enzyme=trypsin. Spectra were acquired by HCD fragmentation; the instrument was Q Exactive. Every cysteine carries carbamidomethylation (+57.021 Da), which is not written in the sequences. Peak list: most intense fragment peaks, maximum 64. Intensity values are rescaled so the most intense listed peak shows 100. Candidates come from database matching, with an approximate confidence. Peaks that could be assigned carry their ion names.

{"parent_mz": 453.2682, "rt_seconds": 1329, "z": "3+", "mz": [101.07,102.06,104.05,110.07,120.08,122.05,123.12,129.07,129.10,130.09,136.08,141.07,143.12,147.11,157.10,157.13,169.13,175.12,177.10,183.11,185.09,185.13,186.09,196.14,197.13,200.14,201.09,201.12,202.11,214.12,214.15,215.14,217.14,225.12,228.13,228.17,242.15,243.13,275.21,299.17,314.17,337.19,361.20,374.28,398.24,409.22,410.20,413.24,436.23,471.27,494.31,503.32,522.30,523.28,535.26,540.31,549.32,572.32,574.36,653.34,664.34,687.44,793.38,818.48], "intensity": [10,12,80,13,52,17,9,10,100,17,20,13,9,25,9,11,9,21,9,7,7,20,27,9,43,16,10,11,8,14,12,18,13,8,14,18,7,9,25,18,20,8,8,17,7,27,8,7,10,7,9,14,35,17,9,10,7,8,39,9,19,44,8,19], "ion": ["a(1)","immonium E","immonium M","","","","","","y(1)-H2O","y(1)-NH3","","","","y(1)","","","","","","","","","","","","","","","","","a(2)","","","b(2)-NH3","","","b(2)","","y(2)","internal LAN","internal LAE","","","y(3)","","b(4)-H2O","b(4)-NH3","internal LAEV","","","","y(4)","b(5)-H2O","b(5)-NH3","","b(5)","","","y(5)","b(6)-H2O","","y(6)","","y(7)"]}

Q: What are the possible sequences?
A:
  QLANLMLAEVKK (confidence 99%)
Likely interfering peptide: IEDIFGGR (2+), giving y(1) 175.12, b(2) 243.13, y(4) 436.23, y(5) 549.32, y(6) 664.34, y(7) 793.38